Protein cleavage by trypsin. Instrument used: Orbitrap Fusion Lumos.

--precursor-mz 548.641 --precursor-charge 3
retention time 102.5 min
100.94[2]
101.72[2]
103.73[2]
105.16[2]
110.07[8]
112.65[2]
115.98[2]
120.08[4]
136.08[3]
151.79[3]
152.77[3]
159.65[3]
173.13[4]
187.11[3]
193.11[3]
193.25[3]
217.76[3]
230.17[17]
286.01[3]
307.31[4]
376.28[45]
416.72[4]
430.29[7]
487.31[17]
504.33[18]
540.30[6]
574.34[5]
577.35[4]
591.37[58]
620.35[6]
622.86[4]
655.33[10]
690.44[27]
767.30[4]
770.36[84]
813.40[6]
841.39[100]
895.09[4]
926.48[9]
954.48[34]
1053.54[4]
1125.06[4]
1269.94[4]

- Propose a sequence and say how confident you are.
  [+229.1629]-FYDDAIVSQK[+229.1629]
Confidence in the match: 99%

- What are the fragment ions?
    376.28 y1+
  504.33 y2+
  591.37 y3+
  690.44 y4+
  540.30 b2+
  655.33 b3+
  770.36 b4+
  841.39 b5+
  954.48 b6+
  1053.54 b7+
  487.31 y2-NH3+
  574.34 y3-NH3+
  813.40 a5+
  926.48 a6+
  187.11 internal VS
  120.08 imm. F
  136.08 imm. Y
  230.17 tag ion

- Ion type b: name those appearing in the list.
  b2, b3, b4, b5, b6 and b7.

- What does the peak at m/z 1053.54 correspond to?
  That's b7+ at m/z 1053.54, in other words the first 7 residues (FYDDAIV), charge 1+.